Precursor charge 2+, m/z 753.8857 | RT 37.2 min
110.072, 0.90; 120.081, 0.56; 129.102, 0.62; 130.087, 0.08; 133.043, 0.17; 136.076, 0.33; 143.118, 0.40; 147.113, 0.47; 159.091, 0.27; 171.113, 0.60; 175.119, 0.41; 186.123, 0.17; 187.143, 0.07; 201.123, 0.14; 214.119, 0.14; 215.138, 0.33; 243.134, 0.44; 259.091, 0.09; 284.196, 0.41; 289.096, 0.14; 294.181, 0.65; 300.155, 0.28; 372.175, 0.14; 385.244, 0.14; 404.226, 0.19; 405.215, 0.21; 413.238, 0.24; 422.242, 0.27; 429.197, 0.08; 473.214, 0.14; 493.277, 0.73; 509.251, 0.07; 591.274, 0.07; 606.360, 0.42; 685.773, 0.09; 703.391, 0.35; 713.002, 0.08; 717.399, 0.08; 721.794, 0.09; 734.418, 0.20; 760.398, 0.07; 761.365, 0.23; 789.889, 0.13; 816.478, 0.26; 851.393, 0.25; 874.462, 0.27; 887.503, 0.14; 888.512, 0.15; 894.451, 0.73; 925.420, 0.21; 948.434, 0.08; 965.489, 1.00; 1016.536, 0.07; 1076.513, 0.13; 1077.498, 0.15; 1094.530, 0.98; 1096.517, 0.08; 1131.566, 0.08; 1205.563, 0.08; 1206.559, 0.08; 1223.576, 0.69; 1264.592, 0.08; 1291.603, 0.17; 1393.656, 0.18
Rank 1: LGLEEAC(+57.02)QLAQFK
ID confidence: firm
Modifications: carbamidomethylation on C7; Elemental formula: C66H107N17O21S; Error: +1.3 ppm; Source protein: Bis(5'-nucleosyl)-tetraphosphatase [asymmetrical] (NUDT2, P50583); Protein's organism: Homo sapiens; Precursor neutral mass: 1505.757 Da; Order not fixed by the main ion series: L1-G2
Assignments: 120.081 (imm. F), 129.102 (y1-H2O), 130.087 (y1-NH3), 133.043 (imm. C(cam)), 143.118 (a2), 147.113 (y1), 171.113 (b2), 215.138 (internal LE-CO), 243.134 (internal LE), 259.091 (internal EE), 284.196 (b3), 289.096 (internal C(+57.02)Q), 294.181 (y2), 300.155 (internal GLE), 372.175 (internal LEE), 385.244 (a4), 404.226 (y3-H2O), 405.215 (y3-NH3), 413.238 (b4), 422.242 (y3), 429.197 (internal GLEE), 473.214 (internal AC(+57.02)QL), 493.277 (y4), 606.360 (y5), 717.399 (y6-NH3), 734.418 (y6), 894.451 (y7), 965.489 (y8), 1076.513 (y9-H2O), 1077.498 (y9-NH3), 1094.530 (y9), 1205.563 (y10-H2O), 1206.559 (y10-H2O isotope), 1223.576 (y10)

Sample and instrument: Organism: Homo sapiens. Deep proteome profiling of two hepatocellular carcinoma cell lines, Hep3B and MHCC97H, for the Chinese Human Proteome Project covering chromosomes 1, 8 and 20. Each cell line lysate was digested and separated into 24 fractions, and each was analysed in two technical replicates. Experimental condition: run type: fraction series; strain: Hep3B; material: cells; health: hepatocellular carcinoma; method: Q Exactive, data-dependent LC-MS/MS; fraction: fraction 9. Acquired with HCD fragmentation.